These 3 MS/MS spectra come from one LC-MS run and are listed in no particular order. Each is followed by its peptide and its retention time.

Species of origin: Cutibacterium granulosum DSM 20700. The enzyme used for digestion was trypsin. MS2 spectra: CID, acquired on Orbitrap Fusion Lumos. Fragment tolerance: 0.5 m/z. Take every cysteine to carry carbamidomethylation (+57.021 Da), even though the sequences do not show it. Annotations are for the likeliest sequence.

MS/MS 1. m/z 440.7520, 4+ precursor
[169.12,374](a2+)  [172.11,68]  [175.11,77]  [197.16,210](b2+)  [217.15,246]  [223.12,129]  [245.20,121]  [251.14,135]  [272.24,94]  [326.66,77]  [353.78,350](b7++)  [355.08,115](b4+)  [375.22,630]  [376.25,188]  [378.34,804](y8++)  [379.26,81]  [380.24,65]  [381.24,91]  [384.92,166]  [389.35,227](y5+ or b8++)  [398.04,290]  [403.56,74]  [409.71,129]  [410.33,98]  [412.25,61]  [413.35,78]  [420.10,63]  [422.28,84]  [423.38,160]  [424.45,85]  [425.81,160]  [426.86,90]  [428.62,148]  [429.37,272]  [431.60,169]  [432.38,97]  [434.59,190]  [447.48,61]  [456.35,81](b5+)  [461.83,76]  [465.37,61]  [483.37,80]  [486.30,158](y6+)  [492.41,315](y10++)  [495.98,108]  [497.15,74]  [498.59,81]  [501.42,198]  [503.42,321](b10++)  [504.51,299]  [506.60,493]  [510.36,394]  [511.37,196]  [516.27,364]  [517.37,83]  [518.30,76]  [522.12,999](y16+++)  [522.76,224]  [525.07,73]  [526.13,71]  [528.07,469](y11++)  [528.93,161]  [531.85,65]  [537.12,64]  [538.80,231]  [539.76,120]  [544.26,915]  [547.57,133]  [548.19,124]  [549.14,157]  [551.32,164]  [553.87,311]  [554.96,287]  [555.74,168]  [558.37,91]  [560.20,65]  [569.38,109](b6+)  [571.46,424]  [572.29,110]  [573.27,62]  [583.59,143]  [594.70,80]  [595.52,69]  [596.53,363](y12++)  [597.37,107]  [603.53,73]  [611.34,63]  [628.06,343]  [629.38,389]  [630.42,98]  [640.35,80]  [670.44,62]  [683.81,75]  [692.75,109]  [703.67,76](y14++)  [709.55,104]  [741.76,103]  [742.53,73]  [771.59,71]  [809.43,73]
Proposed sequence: PVGTTIHAVELRPGGGAK (0.99)
Elution time: 35.6 minutes

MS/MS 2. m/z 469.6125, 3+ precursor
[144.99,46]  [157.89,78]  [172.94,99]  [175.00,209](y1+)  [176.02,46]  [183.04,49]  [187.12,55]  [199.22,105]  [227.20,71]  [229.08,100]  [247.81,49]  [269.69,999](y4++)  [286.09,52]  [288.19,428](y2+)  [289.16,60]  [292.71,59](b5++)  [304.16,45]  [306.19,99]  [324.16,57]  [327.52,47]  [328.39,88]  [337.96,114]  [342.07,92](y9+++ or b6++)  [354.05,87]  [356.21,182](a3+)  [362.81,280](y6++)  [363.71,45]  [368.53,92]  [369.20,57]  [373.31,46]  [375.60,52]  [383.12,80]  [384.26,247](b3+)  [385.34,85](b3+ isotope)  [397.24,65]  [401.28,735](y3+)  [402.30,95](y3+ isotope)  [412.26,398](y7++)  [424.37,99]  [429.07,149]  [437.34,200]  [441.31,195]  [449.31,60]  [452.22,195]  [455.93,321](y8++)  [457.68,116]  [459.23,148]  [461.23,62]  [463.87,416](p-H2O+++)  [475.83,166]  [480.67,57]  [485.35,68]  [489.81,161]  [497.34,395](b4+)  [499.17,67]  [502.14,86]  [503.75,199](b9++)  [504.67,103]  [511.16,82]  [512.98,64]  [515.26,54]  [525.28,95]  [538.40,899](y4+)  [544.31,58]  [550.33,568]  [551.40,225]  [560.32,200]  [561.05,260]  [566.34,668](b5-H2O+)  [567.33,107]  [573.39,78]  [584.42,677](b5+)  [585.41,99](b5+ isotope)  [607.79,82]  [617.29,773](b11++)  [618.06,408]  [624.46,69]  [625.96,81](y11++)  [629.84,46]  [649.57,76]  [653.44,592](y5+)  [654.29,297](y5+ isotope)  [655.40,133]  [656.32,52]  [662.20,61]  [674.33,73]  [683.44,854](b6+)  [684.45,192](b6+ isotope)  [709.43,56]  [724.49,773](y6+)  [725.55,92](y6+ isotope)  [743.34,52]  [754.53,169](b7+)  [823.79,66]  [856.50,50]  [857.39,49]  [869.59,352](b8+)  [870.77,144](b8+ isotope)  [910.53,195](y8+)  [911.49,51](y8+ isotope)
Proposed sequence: RNLLSVADHLLR (0.99)
Elution time: 46.4 minutes

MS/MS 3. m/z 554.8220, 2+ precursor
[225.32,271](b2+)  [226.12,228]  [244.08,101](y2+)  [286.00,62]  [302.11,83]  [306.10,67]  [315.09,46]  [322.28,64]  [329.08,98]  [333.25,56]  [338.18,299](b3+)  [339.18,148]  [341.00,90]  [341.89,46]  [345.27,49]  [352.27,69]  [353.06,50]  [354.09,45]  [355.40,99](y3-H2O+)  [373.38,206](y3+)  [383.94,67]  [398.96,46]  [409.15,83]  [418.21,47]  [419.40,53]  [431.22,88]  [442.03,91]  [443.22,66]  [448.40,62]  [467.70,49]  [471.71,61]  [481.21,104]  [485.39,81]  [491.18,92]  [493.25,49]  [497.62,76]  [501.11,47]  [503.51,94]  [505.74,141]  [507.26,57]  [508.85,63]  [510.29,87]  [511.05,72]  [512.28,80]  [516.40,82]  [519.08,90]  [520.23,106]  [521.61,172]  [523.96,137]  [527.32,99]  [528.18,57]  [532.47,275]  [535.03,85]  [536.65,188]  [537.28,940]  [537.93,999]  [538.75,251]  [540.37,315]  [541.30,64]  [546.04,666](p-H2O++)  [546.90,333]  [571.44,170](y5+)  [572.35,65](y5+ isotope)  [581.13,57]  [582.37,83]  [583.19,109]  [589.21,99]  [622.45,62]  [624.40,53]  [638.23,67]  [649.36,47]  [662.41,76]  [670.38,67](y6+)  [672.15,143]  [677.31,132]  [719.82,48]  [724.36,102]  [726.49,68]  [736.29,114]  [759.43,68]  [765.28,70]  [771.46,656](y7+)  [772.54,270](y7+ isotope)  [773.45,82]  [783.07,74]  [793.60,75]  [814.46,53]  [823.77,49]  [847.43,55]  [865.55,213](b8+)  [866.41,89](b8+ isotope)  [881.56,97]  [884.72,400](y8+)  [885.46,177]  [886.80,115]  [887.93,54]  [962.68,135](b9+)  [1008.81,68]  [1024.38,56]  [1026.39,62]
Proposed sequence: SHITVVVEPK (0.99)
Elution time: 22.8 minutes